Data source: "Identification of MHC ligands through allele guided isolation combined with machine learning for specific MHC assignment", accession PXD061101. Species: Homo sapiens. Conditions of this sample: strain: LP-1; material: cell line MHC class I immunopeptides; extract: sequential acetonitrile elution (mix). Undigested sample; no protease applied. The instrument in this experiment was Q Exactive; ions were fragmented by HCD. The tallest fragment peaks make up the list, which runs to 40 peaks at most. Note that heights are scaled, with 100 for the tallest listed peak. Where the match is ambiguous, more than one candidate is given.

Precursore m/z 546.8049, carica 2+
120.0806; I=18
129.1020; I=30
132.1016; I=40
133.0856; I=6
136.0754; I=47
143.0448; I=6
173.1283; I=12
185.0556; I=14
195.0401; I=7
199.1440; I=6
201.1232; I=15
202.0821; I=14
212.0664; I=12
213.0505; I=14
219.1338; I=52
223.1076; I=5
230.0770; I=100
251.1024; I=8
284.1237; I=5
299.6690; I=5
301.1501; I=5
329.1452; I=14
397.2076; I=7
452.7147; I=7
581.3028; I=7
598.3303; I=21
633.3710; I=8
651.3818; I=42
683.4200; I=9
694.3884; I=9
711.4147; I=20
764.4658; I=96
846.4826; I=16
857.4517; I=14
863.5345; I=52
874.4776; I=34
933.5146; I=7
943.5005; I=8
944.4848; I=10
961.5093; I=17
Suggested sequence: DNVIRIYSL, 0.99
Molecular formula: C49H81N13O15; Calculated mass: 1091.5975 Da; Error: -2.1 ppm; Explained intensity: 86%; Cleavages seen: 7 of 8; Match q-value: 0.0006; Protein: Nuclear pore complex protein Nup88 (NUP88, Q99567); Position in protein: 194-202; Neutral mass: 1091.595 Da; Order not shown by the fragments: D1-N2
Peak labels: 132.10 [y1], 136.08 [immonium Y], 201.12 [y2-H2O], 202.08 [a2], 212.07 [b2-H2O], 213.05 [b2-NH3], 219.13 [y2], 223.11 [internal YS-CO], 230.08 [b2], 251.10 [internal YS], 299.67 [b5++], 301.15 [a3], 329.15 [b3], 581.30 [b5-NH3], 598.33 [b5], 633.37 [y5-H2O], 651.38 [y5], 683.42 [a6], 694.39 [b6-NH3], 711.41 [b6], 764.47 [y6], 846.48 [a7], 857.45 [b7-NH3], 863.53 [y7], 874.48 [b7], 933.51 [a8], 943.50 [b8-H2O], 944.48 [b8-NH3], 961.51 [b8]